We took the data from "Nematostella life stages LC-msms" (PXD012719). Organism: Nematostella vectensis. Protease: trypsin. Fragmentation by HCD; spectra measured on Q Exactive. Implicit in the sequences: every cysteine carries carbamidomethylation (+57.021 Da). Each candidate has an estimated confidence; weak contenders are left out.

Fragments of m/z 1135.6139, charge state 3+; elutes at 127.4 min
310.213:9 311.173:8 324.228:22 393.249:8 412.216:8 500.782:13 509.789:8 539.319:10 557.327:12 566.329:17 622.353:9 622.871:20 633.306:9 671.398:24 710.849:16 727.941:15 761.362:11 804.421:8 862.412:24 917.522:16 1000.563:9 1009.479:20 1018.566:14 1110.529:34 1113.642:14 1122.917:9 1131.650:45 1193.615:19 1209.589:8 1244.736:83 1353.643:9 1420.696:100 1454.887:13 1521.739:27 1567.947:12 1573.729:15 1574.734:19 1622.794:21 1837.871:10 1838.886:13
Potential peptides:
#1 IPVIGGHSGVTILPLLSQTTPNVTFTQDELEK | 99%
Modified residues: none; Formula: C153H250N38O49; Calculated monoisotopic mass: 3403.8239 Da; Precursor mass error: -1.2 ppm; Share of listed intensity explained: 87%; Cleavages seen: 17 of 31; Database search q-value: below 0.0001; From protein: Malate dehydrogenase (NEMVEDRAFT_v1g248519, A7T1J0); Organism: Nematostella vectensis; Neutral mass: 3403.820 Da
Peak labels: 633.306 = y5+ | 761.362 = y6+ +Q | 862.412 = y7+ +T | 1009.479 = y8+ +F | 1110.529 = y9+ +T | 1209.589 = y10+ +V | 1420.696 = y12+ +PN | 710.849 = y12++ | 1521.739 = y13+ +T | 1622.794 = y14+ +T | 1837.871 = y16+ +SQ | 310.213 = b3+ +IPV | 917.522 = b10+ | 1018.566 = b11+ +T | 509.789 = b11++ | 1131.650 = b12+ +I | 566.329 = b12++ | 1244.736 = b13+ +L | 622.871 = b13++ | 671.398 = b14++ +P | 1454.887 = b15+ +L | 727.941 = b15++ | 1567.947 = b16+ +L | 1000.563 = b11-H2O+ | 500.782 = b11-H2O++ | 1113.642 = b12-H2O+ | 557.327 = b12-H2O++ | 311.173 = int(PNV) | 324.228 = int(ILP) | 412.216 = int(TPNV) | 539.319 = int(PLLSQ) | 1838.886 = y16+ 13C